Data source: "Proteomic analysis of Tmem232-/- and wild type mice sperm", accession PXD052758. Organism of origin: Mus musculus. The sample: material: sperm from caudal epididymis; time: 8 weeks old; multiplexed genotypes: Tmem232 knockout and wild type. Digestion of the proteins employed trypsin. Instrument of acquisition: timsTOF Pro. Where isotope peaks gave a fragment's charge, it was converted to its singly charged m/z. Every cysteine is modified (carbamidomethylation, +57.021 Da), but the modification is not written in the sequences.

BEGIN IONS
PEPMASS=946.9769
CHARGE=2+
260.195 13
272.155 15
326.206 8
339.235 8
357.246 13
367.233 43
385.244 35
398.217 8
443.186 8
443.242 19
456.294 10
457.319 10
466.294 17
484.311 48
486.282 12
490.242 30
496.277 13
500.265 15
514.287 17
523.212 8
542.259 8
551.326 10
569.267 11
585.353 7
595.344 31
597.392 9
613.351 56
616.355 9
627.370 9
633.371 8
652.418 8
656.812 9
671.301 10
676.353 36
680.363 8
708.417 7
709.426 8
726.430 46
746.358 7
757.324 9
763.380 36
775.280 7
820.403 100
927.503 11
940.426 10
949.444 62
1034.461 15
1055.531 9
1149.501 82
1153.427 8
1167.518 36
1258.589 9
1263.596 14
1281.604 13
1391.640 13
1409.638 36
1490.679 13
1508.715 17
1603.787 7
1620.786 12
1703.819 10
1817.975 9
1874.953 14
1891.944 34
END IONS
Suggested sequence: GLTLVELW(diox)EGSSVDDIK, probability 0.90
PTMs: dioxidation on W8
Precursor mass error: -1.2 ppm
Bonds covered: 11 of 16
Identified fragments:
| m/z | ion |
|---|---|
| 260.195 | y2 |
| 272.155 | b3 |
| 357.246 | a4 |
| 367.233 | b4-H2O |
| 385.244 | b4 |
| 466.294 | b5-H2O |
| 484.311 | b5 |
| 490.242 | y4 |
| 595.344 | b6-H2O |
| 613.351 | b6 |
| 676.353 | y6 |
| 708.417 | b7-H2O |
| 726.430 | b7 |
| 746.358 | y7-NH3 |
| 763.380 | y7 |
| 820.403 | y8 |
| 949.444 | y9 |
| 1055.531 | b9-H2O |
| 1149.501 | y10-H2O |
| 1167.518 | y10 |
| 1391.640 | y12-H2O |
| 1409.638 | y12 |
| 1490.679 | y13-H2O |
| 1508.715 | y13 |
| 1603.787 | y14-H2O |